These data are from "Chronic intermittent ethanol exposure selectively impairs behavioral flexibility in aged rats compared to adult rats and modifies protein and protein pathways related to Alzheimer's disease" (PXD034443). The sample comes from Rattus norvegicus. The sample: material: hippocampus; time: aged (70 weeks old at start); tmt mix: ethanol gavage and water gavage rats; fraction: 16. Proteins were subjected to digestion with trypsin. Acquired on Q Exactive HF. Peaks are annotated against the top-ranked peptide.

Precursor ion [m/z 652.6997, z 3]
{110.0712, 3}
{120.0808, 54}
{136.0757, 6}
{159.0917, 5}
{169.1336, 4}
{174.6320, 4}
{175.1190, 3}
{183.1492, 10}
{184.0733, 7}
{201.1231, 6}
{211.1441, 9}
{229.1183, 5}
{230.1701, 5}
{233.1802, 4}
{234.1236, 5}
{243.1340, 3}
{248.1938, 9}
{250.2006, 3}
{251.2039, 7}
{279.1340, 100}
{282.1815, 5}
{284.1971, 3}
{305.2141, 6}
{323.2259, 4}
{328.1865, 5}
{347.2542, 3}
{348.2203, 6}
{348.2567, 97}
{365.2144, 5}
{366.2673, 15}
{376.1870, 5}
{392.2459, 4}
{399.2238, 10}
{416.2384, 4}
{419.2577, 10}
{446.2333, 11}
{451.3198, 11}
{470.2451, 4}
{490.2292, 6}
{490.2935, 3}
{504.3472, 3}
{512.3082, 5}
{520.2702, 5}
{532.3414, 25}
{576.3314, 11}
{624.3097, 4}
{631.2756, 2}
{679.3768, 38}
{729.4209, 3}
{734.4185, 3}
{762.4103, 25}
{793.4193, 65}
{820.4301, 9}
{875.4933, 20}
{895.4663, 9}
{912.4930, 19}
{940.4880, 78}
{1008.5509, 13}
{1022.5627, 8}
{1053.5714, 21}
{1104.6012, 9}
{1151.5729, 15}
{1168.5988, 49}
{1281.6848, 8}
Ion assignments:
  279.13 y2
  419.26 b1
  532.34 b2
  679.38 b3
  793.42 b4
  940.49 b5
  1053.57 b6
  1168.60 b7
  1281.68 b8
  729.42 b4-CH4SO
  1104.60 b7-CH4SO
  1151.57 b7-NH3
  504.35 a2
  912.49 a5
  183.15 internal IP-CO
  201.12 internal ID-CO
  211.14 internal IP
  229.12 internal ID
  284.20 internal IVA
  328.19 internal DIV
  376.19 internal FID
  399.22 internal DIVA
  490.23 internal NFID
  120.08 imm(F)
  136.08 imm(Y)
  305.21 intact tag
Candidates: {"(tmtpro)-NIM(ox)NFIDIVAIIPY": "99%"}
Elemental formula: C86[13C]7H147N17[15N]2O24S; Theoretical neutral mass: 1955.0763 Da; Precursor mass error: +0.5 ppm; Intensity explained: 62%; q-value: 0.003; From protein: Potassium voltage-gated channel subfamily A member 1 (Kcna1, P10499); Taxon: Rattus norvegicus; Precursor neutral mass: 1955.077 Da; Termini: one end was not made by the enzyme